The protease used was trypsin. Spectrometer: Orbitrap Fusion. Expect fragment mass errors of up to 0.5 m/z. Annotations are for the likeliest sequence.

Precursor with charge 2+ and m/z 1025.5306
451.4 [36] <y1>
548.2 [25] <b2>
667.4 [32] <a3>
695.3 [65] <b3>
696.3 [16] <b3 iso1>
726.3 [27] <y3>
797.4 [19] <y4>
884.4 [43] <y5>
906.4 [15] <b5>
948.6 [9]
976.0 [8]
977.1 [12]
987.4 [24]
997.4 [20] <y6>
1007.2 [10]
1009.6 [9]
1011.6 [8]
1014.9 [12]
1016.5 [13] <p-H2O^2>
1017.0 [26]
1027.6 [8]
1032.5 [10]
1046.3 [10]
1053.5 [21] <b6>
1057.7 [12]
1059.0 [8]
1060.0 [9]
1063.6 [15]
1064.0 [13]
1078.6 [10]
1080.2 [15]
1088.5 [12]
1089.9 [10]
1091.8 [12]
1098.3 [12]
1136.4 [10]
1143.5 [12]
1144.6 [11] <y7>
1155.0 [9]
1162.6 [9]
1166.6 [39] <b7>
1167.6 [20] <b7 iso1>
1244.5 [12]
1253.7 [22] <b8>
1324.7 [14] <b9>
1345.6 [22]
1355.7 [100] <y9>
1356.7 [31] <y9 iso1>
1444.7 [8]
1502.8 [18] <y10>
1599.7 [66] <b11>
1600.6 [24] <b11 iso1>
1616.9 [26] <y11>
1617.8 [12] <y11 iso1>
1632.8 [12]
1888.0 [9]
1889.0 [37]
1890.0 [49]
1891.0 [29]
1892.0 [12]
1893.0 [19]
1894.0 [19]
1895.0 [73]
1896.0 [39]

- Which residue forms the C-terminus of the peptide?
  Residue: lysine (K).

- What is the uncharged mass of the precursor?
  Evaluating 2 × (m/z − 1.00728) gives 2049.047 Da.

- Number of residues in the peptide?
  The peptide has 12 residues.

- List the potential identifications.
  (+304.21)-ENFPNFLSAC(+57.02)DK(+304.21)
Estimated confidence: 0.99

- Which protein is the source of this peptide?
  EF-hand domain-containing protein (LOC713189, A0A5F7ZHB7), residues 187 to 198; the same sequence is also encoded elsewhere (other genes: 1).

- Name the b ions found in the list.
  b2, b3, b5, b6, b7, b8, b9 and b11.

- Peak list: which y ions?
  y1, y3, y4, y5, y6, y7, y9, y10 and y11.